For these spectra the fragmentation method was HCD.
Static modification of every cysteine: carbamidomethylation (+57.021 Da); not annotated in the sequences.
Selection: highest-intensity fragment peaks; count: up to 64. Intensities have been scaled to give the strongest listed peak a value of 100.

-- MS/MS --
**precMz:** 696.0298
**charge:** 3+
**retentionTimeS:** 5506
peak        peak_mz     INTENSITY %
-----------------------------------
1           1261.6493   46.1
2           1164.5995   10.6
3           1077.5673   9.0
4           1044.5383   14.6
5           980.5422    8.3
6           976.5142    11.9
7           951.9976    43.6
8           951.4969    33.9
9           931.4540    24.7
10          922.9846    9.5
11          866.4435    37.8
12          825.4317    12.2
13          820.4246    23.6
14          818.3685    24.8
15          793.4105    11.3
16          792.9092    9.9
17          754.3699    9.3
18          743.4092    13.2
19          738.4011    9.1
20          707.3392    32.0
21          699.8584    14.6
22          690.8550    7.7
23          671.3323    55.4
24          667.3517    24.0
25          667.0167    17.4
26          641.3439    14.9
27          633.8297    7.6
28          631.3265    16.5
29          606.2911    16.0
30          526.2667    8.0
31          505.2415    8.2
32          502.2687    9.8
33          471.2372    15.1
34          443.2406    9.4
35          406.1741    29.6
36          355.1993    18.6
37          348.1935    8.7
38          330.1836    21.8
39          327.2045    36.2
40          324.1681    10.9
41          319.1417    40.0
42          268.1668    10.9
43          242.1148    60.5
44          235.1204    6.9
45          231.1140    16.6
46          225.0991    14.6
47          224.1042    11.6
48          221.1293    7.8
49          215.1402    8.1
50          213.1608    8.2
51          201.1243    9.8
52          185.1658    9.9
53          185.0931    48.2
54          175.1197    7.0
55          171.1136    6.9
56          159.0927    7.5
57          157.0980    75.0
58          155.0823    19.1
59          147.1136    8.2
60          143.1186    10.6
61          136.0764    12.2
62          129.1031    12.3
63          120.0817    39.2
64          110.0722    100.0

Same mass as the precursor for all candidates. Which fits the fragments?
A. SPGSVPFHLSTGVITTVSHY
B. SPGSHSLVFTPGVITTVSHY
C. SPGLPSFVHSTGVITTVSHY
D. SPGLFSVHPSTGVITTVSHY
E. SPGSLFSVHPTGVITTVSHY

D, SPGLFSVHPSTGVITTVSHY. The number of matched b and y ions is 14 for A, 12 for B, 16 for C, 22 for D and 13 for E.

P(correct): 0.99
Peak annotations: y2 at 319.1417, y3 at 406.1741, y4 at 505.2415, y5 at 606.2911, y6 at 707.3392, y7 at 820.4246, y9 at 976.5142, y10 at 1077.5673, y11 at 1164.5995, y12 at 1261.6493, y12^2 at 631.3265, y13^2 at 699.8584, y15^2 at 792.9092, y16^2 at 866.4435, y17^2 at 922.9846, y18^2 at 951.4969, y19^3 at 667.0167, b2 at 185.0931, b3 at 242.1148, b4 at 355.1993, b5 at 502.2687, b8 at 825.4317, b13^2 at 633.8297, y13-H2O^2 at 690.8550, b3-H2O at 224.1042, a2 at 157.0980, a4 at 327.2045, int. GL-CO at 143.1186, int. PG at 155.0823, int. GL at 171.1136, int. VI-CO at 185.1658, int. TV at 201.1243, int. VI at 213.1608, int. IT at 215.1402, int. SH at 225.0991, int. HP at 235.1204, int. PGL at 268.1668, int. SVH at 324.1681, int. LFS-H2O at 330.1836, int. LFS at 348.1935, int. FSVH at 471.2372, H immonium at 110.0722, F immonium at 120.0817, Y immonium at 136.0764, y19^3 isotope at 667.3517, y15^2 isotope at 793.4105, y18^2 isotope at 951.9976